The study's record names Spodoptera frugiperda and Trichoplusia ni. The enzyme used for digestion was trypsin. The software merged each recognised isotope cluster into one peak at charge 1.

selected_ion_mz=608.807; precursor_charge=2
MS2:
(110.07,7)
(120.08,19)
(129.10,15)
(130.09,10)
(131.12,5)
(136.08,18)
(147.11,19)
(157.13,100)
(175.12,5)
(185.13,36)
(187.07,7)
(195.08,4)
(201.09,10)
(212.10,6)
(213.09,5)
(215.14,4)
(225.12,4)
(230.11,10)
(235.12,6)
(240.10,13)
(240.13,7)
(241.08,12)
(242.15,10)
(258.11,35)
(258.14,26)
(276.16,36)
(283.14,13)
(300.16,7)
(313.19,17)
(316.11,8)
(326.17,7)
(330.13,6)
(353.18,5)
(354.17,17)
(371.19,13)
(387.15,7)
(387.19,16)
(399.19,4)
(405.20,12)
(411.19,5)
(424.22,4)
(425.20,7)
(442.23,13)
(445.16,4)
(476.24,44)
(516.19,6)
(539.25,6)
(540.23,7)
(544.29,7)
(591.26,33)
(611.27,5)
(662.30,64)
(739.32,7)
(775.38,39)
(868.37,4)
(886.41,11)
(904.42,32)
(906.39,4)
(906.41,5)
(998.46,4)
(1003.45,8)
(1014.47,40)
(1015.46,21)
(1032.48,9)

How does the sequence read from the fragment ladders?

Since the precursor at m/z 608.807 has charge 2+, its neutral mass is 1215.599 Da.

Stepping through the y ions from the C-terminus, beginning from water plus a proton (19.018):
y1 147.11: +128.09 = K
y2 276.16: +129.05 = E
y3 405.20: +129.04 = E
y4 476.24: +71.04 = A
y5 591.26: +115.02 = D
y6 662.30: +71.04 = A
y7 775.38: +113.08 = L/I
y8 904.42: +129.04 = E
y9 1032.48: +128.06 = Q
Taking the last y ion from MH+ leaves 184.13 = a gap that may be A + L/I (this step gives no order)

b series, N-terminal residue first, counted from a proton (1.007):
b2 185.13: +184.12 = a gap that may be A + L/I (this step gives no order)
b3 313.19: +128.06 = Q
b4 442.23: +129.04 = E

Result: <184.12>QELADAEEK, incomplete where a mass is shown. Read L as L or I.

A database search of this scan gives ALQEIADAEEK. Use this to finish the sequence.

184.12: AL, 184.121 by calculation
The peptide's calculated mass is 1215.598 Da.

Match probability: 0.99
Annotation: a2 = 157.13; y6 = 662.30; y4 = 476.24; y9-H2O = 1014.47; y7 = 775.38; b2 = 185.13; y2 = 276.16; internal QE = 258.11; y5 = 591.26; y8 = 904.42; y2-H2O = 258.14; y9-NH3 = 1015.46; y1 = 147.11; b3 = 313.19; y3-H2O = 387.19; y1-H2O = 129.10; internal LQE = 371.19; b4 = 442.23; internal QE-H2O = 240.10; y3 = 405.20; y8-H2O = 886.41; internal QE-CO = 230.11; internal LQ = 242.15; y1-NH3 = 130.09; internal AE = 201.09; y9 = 1032.48; internal DAE = 316.11; internal ADAE = 387.15; internal IAD = 300.16; b4-NH3 = 425.20; internal AD = 187.07; internal AEE = 330.13; internal LQE-H2O = 353.18; b4-H2O = 424.22; internal DAEE = 445.16